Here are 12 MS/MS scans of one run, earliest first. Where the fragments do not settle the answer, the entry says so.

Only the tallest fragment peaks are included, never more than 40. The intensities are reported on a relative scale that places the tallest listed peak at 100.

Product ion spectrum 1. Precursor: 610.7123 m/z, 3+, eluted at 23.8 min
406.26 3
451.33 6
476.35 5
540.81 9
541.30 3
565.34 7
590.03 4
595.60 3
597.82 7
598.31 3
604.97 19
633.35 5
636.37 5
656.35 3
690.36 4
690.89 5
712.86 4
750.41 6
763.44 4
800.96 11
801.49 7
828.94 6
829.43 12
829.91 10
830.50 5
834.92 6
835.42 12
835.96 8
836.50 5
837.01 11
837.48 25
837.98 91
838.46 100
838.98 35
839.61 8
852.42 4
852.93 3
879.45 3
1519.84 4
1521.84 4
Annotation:
b_1: 406.26
y_1: 451.33
b_3^2: 476.35
b_4^2: 540.81
y_2: 565.34
b_5^2: 597.82
p-18^3: 604.97
b_6^2: 633.35
y_3: 636.37
y_6^2: 656.35
b_7^2: 690.36
y_7^2: 712.86
y_4: 750.41
y_5: 879.45
Interpretation: [+304.2071]-TLK[+304.2071]ENANK[+304.2071] [90%]
Precursor mass error: -2.3 ppm; From protein: S-methyl-5'-thioadenosine phosphorylase (MTAP, Q13126); Taxon: Homo sapiens

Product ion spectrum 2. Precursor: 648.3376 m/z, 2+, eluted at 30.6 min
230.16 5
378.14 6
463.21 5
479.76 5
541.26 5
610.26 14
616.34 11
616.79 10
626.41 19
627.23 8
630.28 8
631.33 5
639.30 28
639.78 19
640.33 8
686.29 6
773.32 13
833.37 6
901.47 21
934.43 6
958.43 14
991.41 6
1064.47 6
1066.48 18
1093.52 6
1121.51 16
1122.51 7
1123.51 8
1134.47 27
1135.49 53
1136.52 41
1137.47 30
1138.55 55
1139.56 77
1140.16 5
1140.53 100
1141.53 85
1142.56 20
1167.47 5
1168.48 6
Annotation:
y_3-17: 378.14
b_2: 463.21
b_3: 610.26
p-18^2: 639.30
y_5: 686.29
b_4: 773.32
y_6: 833.37
b_5: 901.47
y_7: 934.43
b_6: 958.43
a_7: 1093.52
b_7: 1121.51
b_7+i: 1122.51
Interpretation: [+304.2071]-GTFYQGYR [90%]
Precursor mass error: -1.9 ppm; From protein: Proto-oncogene vav (VAV1, P15498); Taxon: Homo sapiens

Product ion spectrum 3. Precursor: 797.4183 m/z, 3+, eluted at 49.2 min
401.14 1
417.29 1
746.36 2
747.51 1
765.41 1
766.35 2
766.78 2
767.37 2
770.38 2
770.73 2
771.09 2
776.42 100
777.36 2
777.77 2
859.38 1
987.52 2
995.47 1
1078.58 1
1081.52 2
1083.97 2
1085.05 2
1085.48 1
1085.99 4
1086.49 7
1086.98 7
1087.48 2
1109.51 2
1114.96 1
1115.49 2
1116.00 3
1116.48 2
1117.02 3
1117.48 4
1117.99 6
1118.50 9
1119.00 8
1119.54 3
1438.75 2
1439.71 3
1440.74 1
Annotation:
y_9^2: 766.35
b_7: 987.52
b_8: 1118.50
Interpretation: [+304.2071]-NGGNVLQMM[+15.9949]YEK[+304.2071]PER [60%] or [+304.2071]-NGGNVLQM[+15.9949]MYEK[+304.2071]PER [30%]
The doubt is over which residue is modified.
From protein: Deoxycytidine kinase (DCK, P27707); Taxon: Homo sapiens

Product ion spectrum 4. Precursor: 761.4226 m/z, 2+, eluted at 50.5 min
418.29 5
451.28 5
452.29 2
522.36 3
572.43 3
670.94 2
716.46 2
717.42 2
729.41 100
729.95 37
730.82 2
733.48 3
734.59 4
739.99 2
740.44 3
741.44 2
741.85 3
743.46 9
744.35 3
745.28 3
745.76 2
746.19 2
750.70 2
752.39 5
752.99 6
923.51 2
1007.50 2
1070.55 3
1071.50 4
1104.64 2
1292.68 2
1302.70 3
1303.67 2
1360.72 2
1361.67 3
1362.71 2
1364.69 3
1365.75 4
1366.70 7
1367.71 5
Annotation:
y_1: 451.28
y_2: 522.36
p-18^2: 752.39
y_5: 923.51
y_6: 1070.55
b_6: 1071.50
Interpretation: [+304.2071]-M[+15.9949]FC[+57.0215]QLAK[+304.2071] [90%]
Precursor mass error: -2.2 ppm; From protein: Cellular tumor antigen p53 (TP53, P04637); Taxon: Homo sapiens

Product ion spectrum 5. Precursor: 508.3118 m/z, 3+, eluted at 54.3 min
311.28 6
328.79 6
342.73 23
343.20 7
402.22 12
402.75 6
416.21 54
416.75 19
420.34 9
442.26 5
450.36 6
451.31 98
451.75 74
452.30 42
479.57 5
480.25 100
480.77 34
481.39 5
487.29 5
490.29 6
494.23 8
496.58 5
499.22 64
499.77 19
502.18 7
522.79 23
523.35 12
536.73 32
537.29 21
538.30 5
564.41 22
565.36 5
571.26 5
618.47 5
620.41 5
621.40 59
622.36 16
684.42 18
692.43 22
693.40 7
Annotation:
y_3^2: 311.28
b_3^2: 342.73
b_4^2: 416.21
y_5^2: 420.34
b_1: 442.26
y_1: 451.31
b_5^2: 451.75
b_6^2: 480.25
b_7^2: 536.73
y_2: 564.41
y_2+i: 565.36
b_2: 571.26
y_3: 621.40
y_3+i: 622.36
b_3: 684.42
y_4: 692.43
y_4+i: 693.40
Interpretation: [+304.2071]-HELFAGIK[+304.2071] [99%]
Precursor mass error: -1.9 ppm; From protein: Phenylalanine--tRNA ligase, mitochondrial (FARS2, O95363); Taxon: Homo sapiens

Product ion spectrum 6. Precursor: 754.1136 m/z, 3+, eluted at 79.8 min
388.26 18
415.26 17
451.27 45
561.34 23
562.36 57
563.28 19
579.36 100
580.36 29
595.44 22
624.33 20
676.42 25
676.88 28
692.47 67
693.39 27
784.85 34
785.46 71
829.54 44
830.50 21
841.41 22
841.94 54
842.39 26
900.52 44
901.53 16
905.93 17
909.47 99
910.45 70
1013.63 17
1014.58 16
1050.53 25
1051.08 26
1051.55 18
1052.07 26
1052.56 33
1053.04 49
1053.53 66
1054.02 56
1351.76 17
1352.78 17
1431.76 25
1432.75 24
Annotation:
y_4^2: 415.26
y_1: 451.27
y_2-18 or b_12^3: 561.34
y_2-17: 562.36
y_2-17+i: 563.28
y_2: 579.36
y_2+i: 580.36
y_10^3: 595.44
b_8^2: 624.33
y_9^2: 676.88
y_3: 692.47
y_3+i: 693.39
b_11^2: 784.85
y_4: 829.54
y_4+i: 830.50
b_12^2: 841.94
y_5: 900.52
y_5+i: 901.53
b_13^2: 905.93
b_5: 909.47
b_5+i: 910.45
y_6: 1013.63
y_9: 1351.76
y_9+i: 1352.78
b_10: 1431.76
b_10+i: 1432.75
Interpretation: [+42.0106]-SAFEK[+304.2071]PQIIAHIQK[+304.2071] [99%]
Precursor mass error: -2.1 ppm; From protein: Dynein axonemal assembly factor 10 (DNAAF10, Q96MX6); Taxon: Homo sapiens

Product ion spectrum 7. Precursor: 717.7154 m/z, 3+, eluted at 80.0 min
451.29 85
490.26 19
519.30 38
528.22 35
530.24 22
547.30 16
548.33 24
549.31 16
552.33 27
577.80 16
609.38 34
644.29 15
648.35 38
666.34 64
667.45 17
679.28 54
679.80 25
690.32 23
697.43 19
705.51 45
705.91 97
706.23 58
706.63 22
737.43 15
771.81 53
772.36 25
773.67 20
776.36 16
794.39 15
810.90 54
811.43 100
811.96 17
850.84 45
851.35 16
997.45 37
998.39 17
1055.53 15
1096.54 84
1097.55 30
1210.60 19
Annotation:
y_1: 451.29
a_2: 519.30
y_7^2: 528.22
b_2: 547.30
y_2: 552.33
y_8^2: 577.80
y_3: 609.38
y_4: 666.34
y_4+i: 667.45
b_8^2: 679.28
b_10^2: 771.81
y_5-18: 776.36
y_5: 794.39
b_4: 811.43
b_12^2: 850.84
b_5: 997.45
b_5+i: 998.39
y_7: 1055.53
b_6: 1096.54
b_6+i: 1097.55
b_7: 1210.60
Interpretation: [+304.2071]-ELYTWVNM[+15.9949]QGGTK[+304.2071] [99%]
Precursor mass error: -3.9 ppm; From protein: Serine/threonine-protein kinase Nek9 (NEK9, Q8TD19); Taxon: Homo sapiens

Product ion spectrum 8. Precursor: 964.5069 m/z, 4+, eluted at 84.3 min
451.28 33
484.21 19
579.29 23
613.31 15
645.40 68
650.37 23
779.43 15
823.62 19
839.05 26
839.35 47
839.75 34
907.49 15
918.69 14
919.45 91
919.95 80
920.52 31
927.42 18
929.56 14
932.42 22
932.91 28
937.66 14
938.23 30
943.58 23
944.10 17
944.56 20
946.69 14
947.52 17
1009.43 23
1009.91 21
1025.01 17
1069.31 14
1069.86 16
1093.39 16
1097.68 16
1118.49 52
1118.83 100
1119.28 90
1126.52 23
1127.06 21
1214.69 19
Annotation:
y_1: 451.28
y_2 or a_3: 579.29
y_3: 650.37
y_4: 779.43
y_5: 907.49
b_12^2: 919.45
y_20^3: 932.42
y_16^2: 1009.43
b_14^2: 1025.01
b_16^2: 1126.52
Interpretation: [+304.2071]-SQSNGVLATENK[+304.2071]PLGFSFGC[+57.0215]SSAQEAQK[+304.2071] [90%]
Precursor mass error: -2.7 ppm; From protein: Lysine-specific demethylase 3B (KDM3B, Q7LBC6); Taxon: Homo sapiens

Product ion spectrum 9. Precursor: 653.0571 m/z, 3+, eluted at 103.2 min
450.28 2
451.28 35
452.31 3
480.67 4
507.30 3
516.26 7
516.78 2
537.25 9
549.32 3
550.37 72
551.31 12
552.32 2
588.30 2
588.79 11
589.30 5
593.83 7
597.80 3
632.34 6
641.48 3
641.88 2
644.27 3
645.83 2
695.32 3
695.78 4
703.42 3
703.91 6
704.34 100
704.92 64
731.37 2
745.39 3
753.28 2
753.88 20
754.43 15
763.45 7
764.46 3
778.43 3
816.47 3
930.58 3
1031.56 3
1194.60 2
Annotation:
y_1: 451.28
y_1+i: 452.31
b_7-18^2: 507.30
b_7^2: 516.26
y_2: 550.37
y_2+i: 551.31
b_8-18^2: 588.79
b_8^2: 597.80
b_9-18^2: 645.83
b_4: 703.42
b_10^2: 704.34
b_11^2: 753.88
y_4: 763.45
y_4+i: 764.46
b_5: 816.47
b_6: 930.58
b_7: 1031.56
b_8: 1194.60
Interpretation: [+304.2071]-GILDLNTYNVVK[+304.2071] [99%]
Precursor mass error: -2.4 ppm; From protein: 1-phosphatidylinositol 4,5-bisphosphate phosphodiesterase gamma-2 (PLCG2, P16885); Taxon: Homo sapiens

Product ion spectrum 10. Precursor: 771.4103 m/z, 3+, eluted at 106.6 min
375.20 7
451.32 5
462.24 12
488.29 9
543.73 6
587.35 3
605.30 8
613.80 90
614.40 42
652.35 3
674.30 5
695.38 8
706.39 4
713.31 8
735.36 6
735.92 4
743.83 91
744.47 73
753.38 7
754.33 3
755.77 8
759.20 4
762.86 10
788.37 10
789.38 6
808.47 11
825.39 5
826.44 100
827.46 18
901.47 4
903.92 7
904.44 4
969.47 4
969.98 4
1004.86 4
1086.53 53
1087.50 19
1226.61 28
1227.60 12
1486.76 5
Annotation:
y_3: 375.20
y_8^2: 451.32
b_6^2: 462.24
y_4: 488.29
b_7^2: 543.73
y_5: 587.35
y_11^2: 613.80
y_6: 674.30
b_4-18 or y_12^2: 695.38
b_10^2: 706.39
b_4: 713.31
y_13^2: 743.83
b_11^2: 762.86
y_7: 788.37
y_7+i: 789.38
b_5-18: 808.47
b_5: 826.44
b_5+i: 827.46
y_8: 901.47
b_14-18^2: 903.92
b_15^2: 969.47
b_7: 1086.53
b_7+i: 1087.50
y_11: 1226.61
y_11+i: 1227.60
y_13: 1486.76
Interpretation: [+304.2071]-FSSSLPYPNNLNSVLAER [99%]
Precursor mass error: -1.8 ppm; From protein: Inhibitor of nuclear factor kappa-B kinase subunit beta (IKBKB, O14920); Taxon: Homo sapiens

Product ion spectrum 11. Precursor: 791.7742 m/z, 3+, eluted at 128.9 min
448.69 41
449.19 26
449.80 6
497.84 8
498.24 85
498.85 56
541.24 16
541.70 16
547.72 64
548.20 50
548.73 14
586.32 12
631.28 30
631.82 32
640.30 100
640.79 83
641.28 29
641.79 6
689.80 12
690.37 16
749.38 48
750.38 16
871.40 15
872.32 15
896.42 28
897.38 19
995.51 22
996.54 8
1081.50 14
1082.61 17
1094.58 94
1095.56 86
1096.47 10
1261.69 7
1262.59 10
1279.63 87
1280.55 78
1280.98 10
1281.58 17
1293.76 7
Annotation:
b_5^2: 448.69
y_4-18: 498.24
y_9^2: 541.24
b_7^2: 547.72
b_3: 586.32
y_11^2: 640.30
y_12^2: 690.37
b_4: 749.38
b_4+i: 750.38
y_7: 871.40
b_5: 896.42
b_5+i: 897.38
b_6: 995.51
b_6+i: 996.54
y_9: 1081.50
b_7: 1094.58
y_11-18: 1261.69
y_11-17: 1262.59
y_11: 1279.63
y_11+i: 1280.55
Interpretation: [+304.2071]-LPAYFVVPTPLPEENVQR [90%]
Precursor mass error: -2.4 ppm; From protein: Myotubularin-related protein 12 (MTMR12, Q9C0I1); Taxon: Homo sapiens

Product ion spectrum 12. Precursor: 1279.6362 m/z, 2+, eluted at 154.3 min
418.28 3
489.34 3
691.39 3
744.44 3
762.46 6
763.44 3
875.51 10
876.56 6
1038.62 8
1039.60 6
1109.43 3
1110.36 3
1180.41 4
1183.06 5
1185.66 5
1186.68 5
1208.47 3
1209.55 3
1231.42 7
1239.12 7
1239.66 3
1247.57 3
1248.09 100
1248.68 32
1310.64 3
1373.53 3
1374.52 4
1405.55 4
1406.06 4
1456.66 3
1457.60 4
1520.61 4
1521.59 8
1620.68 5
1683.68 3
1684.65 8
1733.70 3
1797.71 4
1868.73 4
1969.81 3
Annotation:
b_1: 418.28
b_2: 489.34
b_4: 691.39
b_5-18: 744.44
b_5: 762.46
b_5+i: 763.44
b_6: 875.51
b_6+i: 876.56
b_7: 1038.62
b_7+i: 1039.60
y_9: 1109.43
b_8: 1185.66
y_11: 1373.53
y_12: 1520.61
y_13: 1683.68
Interpretation: [+304.2071]-LATTALYFTYSALEEEM[+15.9949]ER [90%]
Precursor mass error: -0.2 ppm; From protein: Heme oxygenase 2 (HMOX2, P30519); Taxon: Homo sapiens

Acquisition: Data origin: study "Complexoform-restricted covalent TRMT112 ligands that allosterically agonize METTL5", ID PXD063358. The sample originates from Homo sapiens. Chemical proteomic (activity-based protein profiling) study of bicyclopyrrolidine acrylamide stereoprobes to find proteins they engage stereoselectively in human cancer cells, leading to a TRMT112 ligand that acts only in the METTL5 complex. These runs are fractions of one TMT multiplex from protein-directed ABPP in Ramos cells pretreated with non-alkyne competitors or DMSO and then with stereomatched alkyne probes. The sample: strain: Ramos; material: cells; extract: streptavidin enrichment of probe-labelled proteins (protein-directed ABPP); method: TMT multiplex, MS3, Orbitrap; multiplexed conditions: DMSO or competitors FWG-1A, FWG-1B, FWG-2A, FWG-2B (50 µM, 3 h) followed by alkyne probes FWG-3A, FWG-3B, FWG-4A, FWG-4B (10 µM, 1 h); fraction: 09. Proteins were proteolysed with trypsin. Fragmentation was carried out by CID. Fragments were measured at unit resolution, so match them within 0.5 m/z.